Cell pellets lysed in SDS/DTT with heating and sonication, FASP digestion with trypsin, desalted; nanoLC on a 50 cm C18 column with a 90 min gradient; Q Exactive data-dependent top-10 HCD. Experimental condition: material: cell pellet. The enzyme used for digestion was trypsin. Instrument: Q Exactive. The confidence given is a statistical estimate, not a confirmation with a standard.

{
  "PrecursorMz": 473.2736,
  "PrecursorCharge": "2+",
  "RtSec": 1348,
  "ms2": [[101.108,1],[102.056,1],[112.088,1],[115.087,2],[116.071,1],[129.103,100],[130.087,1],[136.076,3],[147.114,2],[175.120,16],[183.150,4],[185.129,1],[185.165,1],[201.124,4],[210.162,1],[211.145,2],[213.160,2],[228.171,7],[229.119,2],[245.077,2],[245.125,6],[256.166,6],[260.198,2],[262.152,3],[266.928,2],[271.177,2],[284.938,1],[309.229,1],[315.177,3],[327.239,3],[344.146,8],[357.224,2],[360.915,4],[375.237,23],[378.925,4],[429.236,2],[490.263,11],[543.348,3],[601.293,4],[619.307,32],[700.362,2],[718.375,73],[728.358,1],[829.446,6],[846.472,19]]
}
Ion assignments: 175.120 (y1 +R); 262.152 (y2 +S); 375.237 (y3 +I); 490.263 (y4 +D); 619.307 (y5 +E); 718.375 (y6 +V); 846.472 (y7 +K); 228.171 (b2 +VK); 327.239 (b3 +V); 245.125 (y2-17); 357.224 (y3-18); 601.293 (y5-18); 700.362 (y6-18); 829.446 (y7-17); 210.162 (b2-18); 211.145 (b2-17); 309.229 (b3-18); 201.124 (int. IS); 229.119 (int. VE); 245.077 (int. ED); 344.146 (int. VED); 101.108 (K immonium); 102.056 (E immonium); 112.088 (R-17 immonium)
Rank 1: VKVEDISR [very high]
Modifications: none
Molecular formula: C40H72N12O14
Share of listed intensity explained: 61%
Bonds covered: 7 of 7
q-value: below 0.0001
Residues the ladder does not order: none